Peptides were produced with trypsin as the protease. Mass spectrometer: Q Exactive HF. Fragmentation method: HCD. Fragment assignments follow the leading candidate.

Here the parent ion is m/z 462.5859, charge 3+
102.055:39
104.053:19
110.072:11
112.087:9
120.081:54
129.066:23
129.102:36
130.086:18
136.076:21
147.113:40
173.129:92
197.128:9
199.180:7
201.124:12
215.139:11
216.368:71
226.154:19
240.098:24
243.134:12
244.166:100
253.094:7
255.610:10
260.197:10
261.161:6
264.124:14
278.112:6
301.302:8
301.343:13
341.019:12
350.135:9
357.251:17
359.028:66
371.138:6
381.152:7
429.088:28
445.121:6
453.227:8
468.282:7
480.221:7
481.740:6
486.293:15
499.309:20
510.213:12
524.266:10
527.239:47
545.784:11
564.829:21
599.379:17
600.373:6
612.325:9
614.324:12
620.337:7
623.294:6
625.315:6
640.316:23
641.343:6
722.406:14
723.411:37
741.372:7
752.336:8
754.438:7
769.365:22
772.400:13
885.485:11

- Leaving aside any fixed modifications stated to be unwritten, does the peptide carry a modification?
  None to report.

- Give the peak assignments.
  147.113: y1 +K
244.166: y2 +P
357.251: y3 +L
486.293: y4 +E
599.379: y5 +L
499.309: y8²⁺ +RLE
564.829: y9²⁺ +M
129.102: y1-H2O
130.086: y1-NH3
226.154: y2-H2O
468.282: y4-H2O
620.337: y10-NH3²⁺
240.098: b2-H2O
371.138: b3-H2O
527.239: b4-H2O
264.124: b4-H2O²⁺
640.316: b5-H2O
769.365: b6-H2O
102.055: a1
104.053: imm(M)
112.087: imm(R-NH3)

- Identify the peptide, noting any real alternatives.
  EQMRLELELPK
Match confidence: 99%
Other contenders: none in contention